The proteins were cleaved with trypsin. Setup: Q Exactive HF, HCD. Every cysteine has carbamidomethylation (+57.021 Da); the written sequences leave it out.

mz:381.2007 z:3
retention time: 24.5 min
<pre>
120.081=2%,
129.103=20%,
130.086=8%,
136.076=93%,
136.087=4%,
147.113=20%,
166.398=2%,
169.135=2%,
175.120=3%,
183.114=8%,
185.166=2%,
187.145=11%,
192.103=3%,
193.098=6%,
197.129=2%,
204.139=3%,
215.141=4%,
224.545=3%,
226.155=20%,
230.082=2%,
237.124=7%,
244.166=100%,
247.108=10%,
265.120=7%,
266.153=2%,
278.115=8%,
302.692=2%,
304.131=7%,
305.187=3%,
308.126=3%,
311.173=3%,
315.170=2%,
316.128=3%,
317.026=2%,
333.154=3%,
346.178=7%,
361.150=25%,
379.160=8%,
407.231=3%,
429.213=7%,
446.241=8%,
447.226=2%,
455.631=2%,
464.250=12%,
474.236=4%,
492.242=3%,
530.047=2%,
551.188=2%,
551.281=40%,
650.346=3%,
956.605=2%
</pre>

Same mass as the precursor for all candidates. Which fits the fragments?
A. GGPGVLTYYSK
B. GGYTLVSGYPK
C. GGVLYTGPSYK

Answer: B

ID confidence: 0.99
Fragment assignments: 129.103 is y1-H2O, 130.086 is y1-NH3, 136.076 is immonium Y, 147.113 is y1, 187.145 is TL-CO internal, 197.129 is TL-H2O internal, 215.141 is TL internal, 226.155 is y2-H2O, 237.124 is YT-CO internal, 244.166 is y2, 247.108 is YT-H2O internal, 265.120 is YT internal, 278.115 is b3, 308.126 is SGY internal, 361.150 is b4-H2O, 379.160 is b4, 407.231 is y3, 446.241 is y4-H2O, 447.226 is y4-NH3, 464.250 is y4, 474.236 is b5-H2O, 492.242 is b5, 551.281 is y5, 650.346 is y6